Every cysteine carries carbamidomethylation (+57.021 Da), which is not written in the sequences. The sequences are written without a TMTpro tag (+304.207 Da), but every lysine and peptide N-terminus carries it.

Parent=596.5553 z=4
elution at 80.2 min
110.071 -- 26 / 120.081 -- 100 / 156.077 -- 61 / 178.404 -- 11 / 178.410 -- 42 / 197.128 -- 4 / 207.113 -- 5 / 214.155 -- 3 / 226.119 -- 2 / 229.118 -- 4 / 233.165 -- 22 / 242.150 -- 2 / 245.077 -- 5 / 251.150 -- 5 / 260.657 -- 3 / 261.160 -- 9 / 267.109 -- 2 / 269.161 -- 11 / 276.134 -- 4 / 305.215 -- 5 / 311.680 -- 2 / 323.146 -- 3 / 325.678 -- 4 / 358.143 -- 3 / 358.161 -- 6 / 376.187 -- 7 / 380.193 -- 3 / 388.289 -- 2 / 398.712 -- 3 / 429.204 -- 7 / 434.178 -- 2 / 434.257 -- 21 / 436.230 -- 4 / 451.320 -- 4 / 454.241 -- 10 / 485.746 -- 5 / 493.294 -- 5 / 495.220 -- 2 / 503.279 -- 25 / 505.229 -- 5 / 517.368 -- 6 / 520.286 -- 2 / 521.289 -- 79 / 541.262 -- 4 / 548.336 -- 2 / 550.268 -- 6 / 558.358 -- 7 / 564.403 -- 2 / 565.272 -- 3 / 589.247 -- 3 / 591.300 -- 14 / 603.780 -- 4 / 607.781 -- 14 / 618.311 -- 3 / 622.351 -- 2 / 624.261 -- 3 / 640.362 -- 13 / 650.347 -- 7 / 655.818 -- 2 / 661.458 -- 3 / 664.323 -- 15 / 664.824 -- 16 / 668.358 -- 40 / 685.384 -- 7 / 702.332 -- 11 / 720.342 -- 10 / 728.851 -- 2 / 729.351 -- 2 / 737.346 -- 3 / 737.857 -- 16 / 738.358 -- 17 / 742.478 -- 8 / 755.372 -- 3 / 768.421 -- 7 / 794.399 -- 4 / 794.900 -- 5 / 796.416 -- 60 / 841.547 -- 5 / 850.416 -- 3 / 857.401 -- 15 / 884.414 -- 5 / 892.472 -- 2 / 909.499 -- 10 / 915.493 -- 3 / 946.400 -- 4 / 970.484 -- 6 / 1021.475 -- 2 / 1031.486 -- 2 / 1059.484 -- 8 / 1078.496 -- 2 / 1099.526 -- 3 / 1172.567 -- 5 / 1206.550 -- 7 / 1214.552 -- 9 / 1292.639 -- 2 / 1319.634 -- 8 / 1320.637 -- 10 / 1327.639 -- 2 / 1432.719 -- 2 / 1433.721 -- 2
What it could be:
#1 ESFQIFLDELHEHGQLH: almost certain
Molecular formula: C102[13C]7H160N26[15N]2O32
Theoretical neutral mass: 2382.1929 Da
Backbone bonds with an ion: 15 of 16
Protein match: Pre-mRNA-processing factor 40 homolog A (PRPF40A, O75400)
Residues: 612-628
Measured neutral mass: 2382.192 Da
Cleavage: one end was not made by the enzyme
Peaks accounted for:
120.081 immonium F
521.289 b2
156.077 y1
796.416 b4
668.358 b3
110.071 immonium H
503.279 b2-H2O
233.165 internal IF-CO
434.257 b1
738.358 y12++ iso1
664.824 y11++ iso1
737.857 y12++
857.401 y7
664.323 y11++
591.300 y5
607.781 y10++
640.362 a3
269.161 y2
702.332 y6-H2O
454.241 y4
720.342 y6
909.499 b5
261.160 internal IF
1214.552 y10
376.187 internal FLD
650.347 b3-H2O
768.421 a4
429.204 y7++
358.161 internal LDE
550.268 y9++
970.484 y8
493.294 a2
245.077 internal DE
485.746 y8++
794.900 y13++ iso1
505.229 internal FLDE
305.215 tag ion
251.150 y2-H2O
229.118 internal LD
541.262 y9-H2O++
794.399 y13++
436.230 y4-H2O
276.134 internal FQ
380.193 y3-NH3
214.155 internal QI-CO
323.146 internal HGQ
1099.526 y9
729.351 y12-H2O++ iso1
267.109 internal HE
1327.639 y11
892.472 b5-NH3
495.220 internal DELH
728.851 y12-H2O++
242.150 internal QI

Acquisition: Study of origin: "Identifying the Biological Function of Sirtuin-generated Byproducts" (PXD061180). This one is from Homo sapiens. Recorded for this sample: strain: HCT116; material: cell lysate; extract: soluble fraction after 48-58 °C heat gradient; multiplexed treatments: water control, O-acetyl-ADP-ribose, ADP-ribose, nicotinamide, NAD, AMP (1 mM each). Proteolytic enzyme: trypsin. Acquired on Orbitrap Fusion Lumos with HCD.